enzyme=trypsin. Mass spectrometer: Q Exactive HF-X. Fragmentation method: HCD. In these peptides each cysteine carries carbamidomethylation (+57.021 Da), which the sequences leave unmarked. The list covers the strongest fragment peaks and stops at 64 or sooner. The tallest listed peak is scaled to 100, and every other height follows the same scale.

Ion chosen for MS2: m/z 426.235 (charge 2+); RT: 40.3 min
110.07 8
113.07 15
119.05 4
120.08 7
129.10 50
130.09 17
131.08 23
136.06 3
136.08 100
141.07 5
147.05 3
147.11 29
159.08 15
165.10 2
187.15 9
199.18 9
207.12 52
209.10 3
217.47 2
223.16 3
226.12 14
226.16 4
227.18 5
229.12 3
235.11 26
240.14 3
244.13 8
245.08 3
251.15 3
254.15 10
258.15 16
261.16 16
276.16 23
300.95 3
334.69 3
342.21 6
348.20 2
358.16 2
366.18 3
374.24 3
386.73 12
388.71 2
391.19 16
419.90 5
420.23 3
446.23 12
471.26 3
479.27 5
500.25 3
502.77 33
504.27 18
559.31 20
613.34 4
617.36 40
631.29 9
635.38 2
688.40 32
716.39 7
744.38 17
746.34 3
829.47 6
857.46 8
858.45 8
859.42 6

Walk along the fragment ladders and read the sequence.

Precursor m/z 426.235, charge 2+, neutral mass 850.455 Da.

The y ions, taken from the C-terminus, build up from water plus a proton (19.018):
y1 147.11: +128.09 = K
y2 276.16: +129.05 = E
y3 391.19: +115.03 = D
y4 504.27: +113.08 = L/I
y5 617.36: +113.09 = L/I
y6 688.40: +71.04 = A
Taking the last y ion from MH+ leaves 163.06 = Y

Series: b; read from: N-terminus; start: a proton (1.007):
b2 235.11: +234.10 = a gap that could be A + Y, or F + S, or H + P
b3 348.20: +113.09 = L/I

Assigned peptide YALLDEK, theoretical mass 850.444 Da. These steps cannot tell L from I.

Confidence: near certain, 99%
Identified fragments: 147.11 -> y1, 276.16 -> y2, 391.19 -> y3, 504.27 -> y4, 617.36 -> y5, 688.40 -> y6, 235.11 -> b2, 348.20 -> b3, 129.10 -> y1-H2O, 130.09 -> y1-NH3, 258.15 -> y2-H2O, 207.12 -> a2, 199.18 -> int. LL-CO, 227.18 -> int. LL, 229.12 -> int. LD, 245.08 -> int. DE, 342.21 -> int. LLD, 358.16 -> int. LDE, 136.08 -> Y immonium